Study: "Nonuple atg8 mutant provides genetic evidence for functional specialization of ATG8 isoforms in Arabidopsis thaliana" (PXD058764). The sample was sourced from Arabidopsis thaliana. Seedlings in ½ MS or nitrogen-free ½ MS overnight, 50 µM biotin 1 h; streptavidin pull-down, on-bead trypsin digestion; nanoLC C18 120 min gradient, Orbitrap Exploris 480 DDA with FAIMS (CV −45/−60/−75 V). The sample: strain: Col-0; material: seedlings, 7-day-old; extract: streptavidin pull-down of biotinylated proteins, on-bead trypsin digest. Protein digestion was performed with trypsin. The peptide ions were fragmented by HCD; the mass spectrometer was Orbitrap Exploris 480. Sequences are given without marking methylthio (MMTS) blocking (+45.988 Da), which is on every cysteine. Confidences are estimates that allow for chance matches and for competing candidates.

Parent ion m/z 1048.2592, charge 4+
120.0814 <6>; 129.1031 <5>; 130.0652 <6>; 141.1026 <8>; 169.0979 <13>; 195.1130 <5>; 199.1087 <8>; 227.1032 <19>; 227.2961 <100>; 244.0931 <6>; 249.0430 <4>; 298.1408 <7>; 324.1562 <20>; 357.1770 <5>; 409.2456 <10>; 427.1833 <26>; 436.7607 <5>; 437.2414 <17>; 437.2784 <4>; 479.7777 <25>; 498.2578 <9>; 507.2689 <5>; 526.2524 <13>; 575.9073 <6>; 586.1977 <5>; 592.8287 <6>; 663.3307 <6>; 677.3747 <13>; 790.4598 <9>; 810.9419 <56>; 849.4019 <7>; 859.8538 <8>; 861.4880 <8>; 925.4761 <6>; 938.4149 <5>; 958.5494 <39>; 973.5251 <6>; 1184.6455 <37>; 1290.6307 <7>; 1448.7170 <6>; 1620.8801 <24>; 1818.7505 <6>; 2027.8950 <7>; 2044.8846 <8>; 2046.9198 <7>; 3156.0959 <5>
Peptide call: ENLCLYGHPNESWEVNLPAEEVPPELPEPALGINFAR (0.90)
PTMs: only the fixed ones; Molecular formula: C188H281N47O58S2; Precursor error: +3.6 ppm; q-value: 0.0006; Protein match: PHD finger protein ALFIN-LIKE 2 (AL2, Q9SRM4); Position in protein: 47-83; Species: Arabidopsis thaliana; Precursor neutral mass: 4189.008 Da; Residues whose order the peaks leave open: E1-N2, C4-E14, V15-L17, P18-V22, P23-L26, P27-E28, G32-I33, N34-R37
Matched peaks: 120.0814 [F immonium] | 141.1026 [internal PA-28] | 169.0979 [internal PA] | 195.1130 [internal PP] | 199.1087 [internal PE-28] | 227.1032 [internal PE] | 244.0931 [b(2)] | 298.1408 [internal PAE] | 324.1562 [internal PPE] | 357.1770 [b(3)] | 427.1833 [internal PAEE] | 437.2414 [internal PPEL] | 479.7777 [y(9)^2] | 507.2689 [y(4)] | 526.2524 [internal PAEEV] | 592.8287 [y(11)^2] | 677.3747 [y(6)] | 790.4598 [y(7)] | 810.9419 [y(15)^2] | 859.8538 [b(14)^2] | 861.4880 [y(8)] | 958.5494 [y(9)] | 1184.6455 [y(11)] | 1620.8801 [y(15)] | 2044.8846 [b(17)]